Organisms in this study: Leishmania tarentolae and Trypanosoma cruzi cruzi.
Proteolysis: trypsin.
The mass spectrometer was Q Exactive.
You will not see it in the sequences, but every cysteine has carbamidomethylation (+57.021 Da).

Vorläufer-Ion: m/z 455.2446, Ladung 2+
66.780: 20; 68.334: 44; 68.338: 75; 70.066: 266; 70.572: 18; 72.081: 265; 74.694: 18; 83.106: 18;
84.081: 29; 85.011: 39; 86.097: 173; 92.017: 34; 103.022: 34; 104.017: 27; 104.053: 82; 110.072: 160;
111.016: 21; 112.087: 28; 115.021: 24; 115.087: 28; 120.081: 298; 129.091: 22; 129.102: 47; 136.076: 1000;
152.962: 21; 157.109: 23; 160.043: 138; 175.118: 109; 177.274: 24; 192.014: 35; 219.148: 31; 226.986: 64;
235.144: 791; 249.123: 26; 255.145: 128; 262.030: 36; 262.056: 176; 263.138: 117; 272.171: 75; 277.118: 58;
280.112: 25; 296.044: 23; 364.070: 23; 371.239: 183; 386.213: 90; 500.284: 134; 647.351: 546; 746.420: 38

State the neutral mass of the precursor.
908.475 Da, obtained as 2 × (m/z − 1.00728).

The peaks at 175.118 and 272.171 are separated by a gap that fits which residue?
Delta = 97.053; match: proline (P) (residue mass 97.053).

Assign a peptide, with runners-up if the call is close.
YVFEVPR (prob. 99%)

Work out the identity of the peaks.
{"P immonium": 70.07, "V immonium": 72.08, "R-NH3 immonium": 112.09, "F immonium": 120.08, "Y immonium": 136.08, "y1-H2O": 157.11, "y1": 175.12, "a2": 235.14, "FE-CO internal": 249.12, "y2-NH3": 255.15, "b2": 263.14, "y2": 272.17, "FE internal": 277.12, "y3": 371.24, "y4": 500.28, "y5": 647.35, "y6": 746.42}